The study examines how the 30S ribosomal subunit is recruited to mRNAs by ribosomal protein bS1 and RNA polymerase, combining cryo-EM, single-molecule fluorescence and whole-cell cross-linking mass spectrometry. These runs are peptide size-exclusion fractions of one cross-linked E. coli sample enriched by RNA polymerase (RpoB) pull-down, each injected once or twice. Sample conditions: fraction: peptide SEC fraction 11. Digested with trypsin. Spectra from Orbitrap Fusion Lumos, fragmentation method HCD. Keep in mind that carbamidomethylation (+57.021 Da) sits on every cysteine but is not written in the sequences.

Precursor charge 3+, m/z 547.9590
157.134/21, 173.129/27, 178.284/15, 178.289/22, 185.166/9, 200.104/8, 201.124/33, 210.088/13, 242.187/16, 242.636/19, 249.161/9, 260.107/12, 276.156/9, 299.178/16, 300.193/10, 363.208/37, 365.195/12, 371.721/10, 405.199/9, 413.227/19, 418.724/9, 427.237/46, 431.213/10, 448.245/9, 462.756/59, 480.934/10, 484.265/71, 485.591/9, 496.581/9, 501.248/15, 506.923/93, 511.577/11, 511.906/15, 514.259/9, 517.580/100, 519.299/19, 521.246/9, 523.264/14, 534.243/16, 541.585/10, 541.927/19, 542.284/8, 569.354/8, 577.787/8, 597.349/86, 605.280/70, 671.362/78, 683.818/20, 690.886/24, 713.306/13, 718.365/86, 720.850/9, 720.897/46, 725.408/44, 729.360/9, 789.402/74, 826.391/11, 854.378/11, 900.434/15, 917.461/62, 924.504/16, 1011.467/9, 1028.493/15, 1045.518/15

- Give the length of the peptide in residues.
  The peptide has 14 residues.

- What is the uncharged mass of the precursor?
  1640.855 Da, from (m/z − 1.00728) × 3.

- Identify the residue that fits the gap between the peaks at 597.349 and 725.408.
  Peak-to-peak difference 128.059; matches glutamine (Q), residue mass 128.059.

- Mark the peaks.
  {"y2 +EK": 276.156, "y3 +E": 405.199, "y4 +E": 534.243, "y5 +A": 605.280, "y6 +L": 718.365, "y7 +A": 789.402, "y8 +Q": 917.461, "y9 +Q": 1045.518, "y9++": 523.264, "b3 +RQQ": 413.227, "b4 +A": 484.265, "b4++": 242.636, "b5 +L": 597.349, "b5++": 299.178, "b6 +Q": 725.408, "b6++": 363.208, "b7++ +Q": 427.237, "b8 +A": 924.504, "b8++": 462.756, "b9++ +L": 519.299, "y8-NH3": 900.434, "y9-NH3": 1028.493, "y9-H2O++": 514.259, "b7-NH3++": 418.724, "a5": 569.354, "prec-NH3+++": 542.284, "internal-QA": 200.104}

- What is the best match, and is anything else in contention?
  RQQALQQALAEEEK
Confidence: 0.99
Also possible: none